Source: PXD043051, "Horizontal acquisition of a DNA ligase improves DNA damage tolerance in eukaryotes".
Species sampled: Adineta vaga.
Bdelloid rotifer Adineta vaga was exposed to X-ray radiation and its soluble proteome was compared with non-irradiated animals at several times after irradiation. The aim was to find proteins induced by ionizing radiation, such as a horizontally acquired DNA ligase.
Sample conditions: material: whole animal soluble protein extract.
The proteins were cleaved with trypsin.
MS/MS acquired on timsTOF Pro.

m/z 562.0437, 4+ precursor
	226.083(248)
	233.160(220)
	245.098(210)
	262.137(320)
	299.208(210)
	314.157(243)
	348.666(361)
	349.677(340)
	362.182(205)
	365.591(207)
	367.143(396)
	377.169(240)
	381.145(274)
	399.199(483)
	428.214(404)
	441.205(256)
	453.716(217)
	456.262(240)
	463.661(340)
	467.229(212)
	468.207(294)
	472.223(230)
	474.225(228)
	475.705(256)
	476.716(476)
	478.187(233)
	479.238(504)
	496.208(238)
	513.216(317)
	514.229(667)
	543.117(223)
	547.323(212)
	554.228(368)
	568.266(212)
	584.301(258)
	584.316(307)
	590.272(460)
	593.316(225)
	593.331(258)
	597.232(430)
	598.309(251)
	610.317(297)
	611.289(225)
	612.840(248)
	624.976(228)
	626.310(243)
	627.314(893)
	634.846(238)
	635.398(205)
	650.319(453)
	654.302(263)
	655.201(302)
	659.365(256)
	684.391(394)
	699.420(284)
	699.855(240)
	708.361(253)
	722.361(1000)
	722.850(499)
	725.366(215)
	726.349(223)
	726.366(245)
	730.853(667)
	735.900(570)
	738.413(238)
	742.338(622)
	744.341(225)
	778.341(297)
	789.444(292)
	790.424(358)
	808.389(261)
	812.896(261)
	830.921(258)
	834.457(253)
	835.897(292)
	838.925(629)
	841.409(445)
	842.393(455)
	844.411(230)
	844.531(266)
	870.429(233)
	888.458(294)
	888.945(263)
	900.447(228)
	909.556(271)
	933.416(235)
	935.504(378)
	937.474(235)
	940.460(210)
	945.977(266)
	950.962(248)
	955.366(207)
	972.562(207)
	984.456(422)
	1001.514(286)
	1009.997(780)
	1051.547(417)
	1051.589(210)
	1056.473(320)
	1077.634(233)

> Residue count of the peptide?
It contains 19 residues.

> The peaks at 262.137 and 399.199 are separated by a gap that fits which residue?
gap=137.062; residue=histidine (H); residue mass=137.059

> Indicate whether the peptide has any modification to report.
Negative.

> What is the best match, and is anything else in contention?
ILENVFNNHLPLVDLDHDK [0.99]

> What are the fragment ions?
262.137 = y2, 314.157 = y5^2+, 399.199 = y3, 479.238 = int. NNHL, 496.208 = y4-18, 514.229 = y4, 627.314 = y5, 699.855 = y12-17^2+, 708.361 = y12^2+, 742.338 = y6, 838.925 = y14^2+, 841.409 = y7, 888.458 = y15^2+, 937.474 = y8-17, 1009.997 = y17^2+, 1051.547 = y9

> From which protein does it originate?
Saposin B-type domain-containing protein (EDS130_LOCUS8665, A0A815RC14, Adineta ricciae), residues 163 to 181.

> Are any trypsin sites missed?
None were missed.

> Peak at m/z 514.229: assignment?
The ion y4 gives the peak at m/z 514.229; it corresponds to the last 4 residues (DHDK), charge 1+.